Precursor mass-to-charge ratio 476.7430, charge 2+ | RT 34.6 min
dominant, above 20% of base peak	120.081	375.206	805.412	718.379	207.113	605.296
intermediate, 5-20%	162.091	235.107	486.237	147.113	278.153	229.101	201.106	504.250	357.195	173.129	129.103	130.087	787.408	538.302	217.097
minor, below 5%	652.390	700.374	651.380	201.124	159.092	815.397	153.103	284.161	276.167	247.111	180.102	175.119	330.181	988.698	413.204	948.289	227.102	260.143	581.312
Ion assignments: 147.11 is y(1) +K, 278.15 is y(2) +M, 375.21 is y(3) +P, 504.25 is y(4) +E, 605.30 is y(5) +T, 718.38 is y(6) +L, 805.41 is y(7) +S, 235.11 is b(2) +FS, 129.10 is y(1)-18, 130.09 is y(1)-17, 260.14 is y(2)-18, 357.20 is y(3)-18, 486.24 is y(4)-18, 700.37 is y(6)-18, 787.41 is y(7)-18, 217.10 is b(2)-18, 330.18 is b(3)-18, 207.11 is a(2), 173.13 is internal SL-28, 201.11 is internal PM-28, 201.12 is internal SL, 227.10 is internal EP, 229.10 is internal PM, 120.08 is imm(F)
Leading candidate: FSLTEPMK (confidence 99%)
Mods: none
Chemical formula: C43H69N9O13S
Intensity explained: 90%
Source protein: BRISC and BRCA1-A complex member 1 (BABAM1, Q9NWV8)
Protein's organism: Homo sapiens

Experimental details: The sample derives from Homo sapiens. Precursor fragmentation: HCD.